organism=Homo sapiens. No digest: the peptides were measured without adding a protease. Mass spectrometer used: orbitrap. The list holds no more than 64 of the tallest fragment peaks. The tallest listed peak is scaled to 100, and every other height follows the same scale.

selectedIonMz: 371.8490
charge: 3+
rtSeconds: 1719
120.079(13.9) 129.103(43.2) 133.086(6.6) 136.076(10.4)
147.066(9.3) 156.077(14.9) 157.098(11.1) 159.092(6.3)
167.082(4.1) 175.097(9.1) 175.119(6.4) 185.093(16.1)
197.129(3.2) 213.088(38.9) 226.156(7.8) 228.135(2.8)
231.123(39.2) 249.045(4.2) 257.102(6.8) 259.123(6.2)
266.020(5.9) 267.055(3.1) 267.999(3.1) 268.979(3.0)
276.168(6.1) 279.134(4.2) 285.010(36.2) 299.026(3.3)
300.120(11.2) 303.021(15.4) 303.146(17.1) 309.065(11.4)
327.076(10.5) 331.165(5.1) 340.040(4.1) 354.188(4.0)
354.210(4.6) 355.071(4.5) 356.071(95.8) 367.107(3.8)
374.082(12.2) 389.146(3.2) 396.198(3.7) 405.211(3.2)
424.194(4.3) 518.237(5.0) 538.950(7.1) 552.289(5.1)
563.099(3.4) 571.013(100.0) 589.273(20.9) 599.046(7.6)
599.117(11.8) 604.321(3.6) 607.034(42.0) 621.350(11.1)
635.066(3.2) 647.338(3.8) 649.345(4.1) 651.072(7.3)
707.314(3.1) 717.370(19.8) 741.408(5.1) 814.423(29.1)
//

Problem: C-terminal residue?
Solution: It is phenylalanine (F).

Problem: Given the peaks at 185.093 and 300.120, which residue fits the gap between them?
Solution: Between the peaks lies a gap of 115.027, matching aspartate (D), for which the residue mass is 115.027.

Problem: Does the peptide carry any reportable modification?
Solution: Nope.

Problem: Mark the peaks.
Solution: 303.146 = y2+ +HF, 518.237 = y4+ +SQ, 589.273 = y5+ +A, 717.370 = y6+ +K, 814.423 = y7+ +P, 185.093 = b2+ +SP, 300.120 = b3+ +D, 167.082 = b2-H2O+, 157.098 = a2+

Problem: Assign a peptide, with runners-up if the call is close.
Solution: SPDPKASQHF
Assignment confidence: very strong

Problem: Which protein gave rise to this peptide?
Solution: Collagen alpha-3(VI) chain (COL6A3, P12111), residues 2652 to 2661.